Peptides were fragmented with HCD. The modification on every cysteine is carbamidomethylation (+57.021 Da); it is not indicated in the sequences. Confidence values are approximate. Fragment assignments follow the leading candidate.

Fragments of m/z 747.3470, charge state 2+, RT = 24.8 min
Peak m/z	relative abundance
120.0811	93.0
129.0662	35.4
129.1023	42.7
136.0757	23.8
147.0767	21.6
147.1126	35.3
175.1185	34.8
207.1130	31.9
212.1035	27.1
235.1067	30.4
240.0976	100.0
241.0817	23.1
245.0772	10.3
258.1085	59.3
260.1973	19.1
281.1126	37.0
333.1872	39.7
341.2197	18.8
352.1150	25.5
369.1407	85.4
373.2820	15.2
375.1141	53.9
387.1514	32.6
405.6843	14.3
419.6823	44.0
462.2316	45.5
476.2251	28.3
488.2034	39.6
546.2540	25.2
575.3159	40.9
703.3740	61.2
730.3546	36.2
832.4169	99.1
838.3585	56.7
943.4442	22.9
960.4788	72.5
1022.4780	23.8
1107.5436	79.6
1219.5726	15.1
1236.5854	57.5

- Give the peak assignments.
  y1+ +R 175.12
y3+ +SA 333.19
y4+ +E 462.23
y5+ +L 575.32
y6+ +Q 703.37
y7+ +E 832.42
y8+ +Q 960.48
y9+ +F 1107.54
y10+ +E 1236.59
b2+ +EQ 258.11
b3+ +E 387.15
y8-NH3+ 943.44
b2-H2O+ 240.10
b2-NH3+ 241.08
b3-H2O+ 369.14
immonium F 120.08

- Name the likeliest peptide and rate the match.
  EQEFQEQLESAR
How sure: confident
Alternative assignments: none close